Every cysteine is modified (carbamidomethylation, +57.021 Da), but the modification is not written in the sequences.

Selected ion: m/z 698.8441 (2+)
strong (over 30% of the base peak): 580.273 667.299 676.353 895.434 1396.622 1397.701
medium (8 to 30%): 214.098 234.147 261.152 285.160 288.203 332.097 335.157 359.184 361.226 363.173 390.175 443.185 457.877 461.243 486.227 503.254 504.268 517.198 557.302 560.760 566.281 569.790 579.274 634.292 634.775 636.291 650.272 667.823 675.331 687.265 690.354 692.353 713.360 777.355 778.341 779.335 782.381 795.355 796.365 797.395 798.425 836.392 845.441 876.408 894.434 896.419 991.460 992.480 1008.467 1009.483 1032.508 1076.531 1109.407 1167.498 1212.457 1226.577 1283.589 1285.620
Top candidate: IGAFNVQSFGDNK, probability 99%
Modifications: none | Elemental formula: C62H93N17O20 | Theoretical neutral mass: 1395.6783 Da | Mass error: -3.3 ppm | Explained intensity: 28% | Bond coverage: 8 of 12 | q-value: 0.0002 | Protein match: Deoxyribonuclease-1-like 2 (Dnase1l2, Q9D1G0) | Location: 24-36 | Species: Mus musculus | Neutral mass: 1395.674 Da | Order taken from the database: A3-F4, F9-D11, N12-K13
Assignments: 261.152 = y2, 390.175 = internal GAFN, 486.227 = b5-NH3, 503.254 = b5, 580.273 = y5, 650.272 = y6-NH3, 667.299 = y6, 713.360 = b7-NH3, 777.355 = y7-H2O, 778.341 = y7-NH3, 795.355 = y7, 876.408 = y8-H2O, 894.434 = y8, 991.460 = y9-NH3, 1008.467 = y9, 1226.577 = y11, 1283.589 = y12

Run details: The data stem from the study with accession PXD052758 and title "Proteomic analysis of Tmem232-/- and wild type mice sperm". The sample originates from Mus musculus. The study asks how loss of the transmembrane protein TMEM232 causes immotile, malformed sperm and male infertility in mice. Sperm from caudal epididymides of three Tmem232 knockout and three wild-type adult mice were compared by TMT-labelled quantitative proteomics. The sample: material: sperm from caudal epididymis; time: 8 weeks old; multiplexed genotypes: Tmem232 knockout and wild type. For digestion, trypsin was used. Instrument of acquisition: timsTOF Pro. Fragment m/z values are singly charged equivalents where a charge could be assigned, and as recorded otherwise.